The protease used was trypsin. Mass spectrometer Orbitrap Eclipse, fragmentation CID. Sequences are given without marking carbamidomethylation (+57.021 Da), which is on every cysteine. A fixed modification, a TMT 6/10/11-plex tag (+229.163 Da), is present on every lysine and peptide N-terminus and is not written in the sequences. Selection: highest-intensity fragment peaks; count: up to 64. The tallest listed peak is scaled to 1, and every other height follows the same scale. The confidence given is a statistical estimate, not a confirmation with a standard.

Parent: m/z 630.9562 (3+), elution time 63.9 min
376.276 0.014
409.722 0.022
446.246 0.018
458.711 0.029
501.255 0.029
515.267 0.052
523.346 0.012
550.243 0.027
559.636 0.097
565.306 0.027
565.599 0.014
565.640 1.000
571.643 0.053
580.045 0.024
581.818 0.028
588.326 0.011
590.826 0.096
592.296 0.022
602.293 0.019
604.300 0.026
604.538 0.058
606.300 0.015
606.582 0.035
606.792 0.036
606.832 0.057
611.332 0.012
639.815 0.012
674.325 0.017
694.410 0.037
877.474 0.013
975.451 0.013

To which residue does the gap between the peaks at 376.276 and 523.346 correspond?
The gap is 147.070, which matches phenylalanine (F), residue mass 147.068.

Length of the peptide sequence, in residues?
The peptide has 12 residues.

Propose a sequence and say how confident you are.
TDS[+79.9663]FRGGS[+79.9663]GNFK (99%)

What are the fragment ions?
y1 376.28, b5-H3PO4++ 409.72, b2 446.25, b5++ 458.71, b3-H3PO4 515.27, y2 523.35, b8-H3PO4++ 550.24, y9-H3PO4++ 590.83, y9++ 639.82, y10-H3PO4++ 674.33, y4 694.41, y7-H3PO4 877.47, y7 975.45

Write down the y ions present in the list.
y1, y2, y4, y7 and y9.